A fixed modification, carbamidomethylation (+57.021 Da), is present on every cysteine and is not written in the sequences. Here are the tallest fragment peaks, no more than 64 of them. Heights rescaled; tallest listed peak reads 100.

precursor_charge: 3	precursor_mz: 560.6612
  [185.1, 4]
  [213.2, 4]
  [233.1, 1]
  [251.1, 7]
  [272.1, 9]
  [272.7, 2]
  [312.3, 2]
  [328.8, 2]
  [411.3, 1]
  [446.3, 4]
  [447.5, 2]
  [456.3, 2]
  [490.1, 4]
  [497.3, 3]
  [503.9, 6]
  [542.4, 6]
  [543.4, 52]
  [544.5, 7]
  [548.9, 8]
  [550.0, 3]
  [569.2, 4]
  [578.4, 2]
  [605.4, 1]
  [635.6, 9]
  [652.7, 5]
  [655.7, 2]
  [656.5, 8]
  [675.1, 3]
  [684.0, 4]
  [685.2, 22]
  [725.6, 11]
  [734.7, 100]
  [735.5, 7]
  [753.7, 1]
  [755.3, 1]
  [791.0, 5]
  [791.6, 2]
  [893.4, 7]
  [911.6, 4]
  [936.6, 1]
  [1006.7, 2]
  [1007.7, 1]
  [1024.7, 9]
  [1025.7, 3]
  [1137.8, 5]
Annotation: y14^2 734.7; y5 543.4; y14-18^2 725.6; b10 1024.7; y5^2 272.1; y12^2 635.6; y6 656.5; y5+i 544.5; b10-18^2 503.9; b11 1137.8; y15^2 791.0; b2 213.2; b9 911.6; y13^2 684.0; y4 446.3; y13-18^2 675.1; b10+i 1025.7; y6^2 328.8; b10-18 1006.7; b9^2 456.3; b4 411.3
Best match: VITPELNGSILPGITR - 99%
Modified residues: none
Chemical formula: C75H130N20O23
Precursor mass error: +0.0 ppm
Intensity explained: 72%
Bonds covered: 8 of 15
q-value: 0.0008
Protein match: Probable branched-chain-amino-acid aminotransferase (ilvE, P63512)
Stretches of unproven order: E5-S9, G13-R16

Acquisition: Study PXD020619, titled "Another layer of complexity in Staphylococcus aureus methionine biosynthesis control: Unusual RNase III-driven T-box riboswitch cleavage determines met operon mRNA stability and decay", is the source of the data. The sample analysed here came from Staphylococcus aureus subsp. aureus str. Newman. Sample details: strain: Newman; material: cells; medium: chemically defined medium without methionine; treatment: methionine addition after methionine deprivation; dose: 10 mM methionine. Digest: trypsin. Fragment m/z values are accurate only to about 0.5.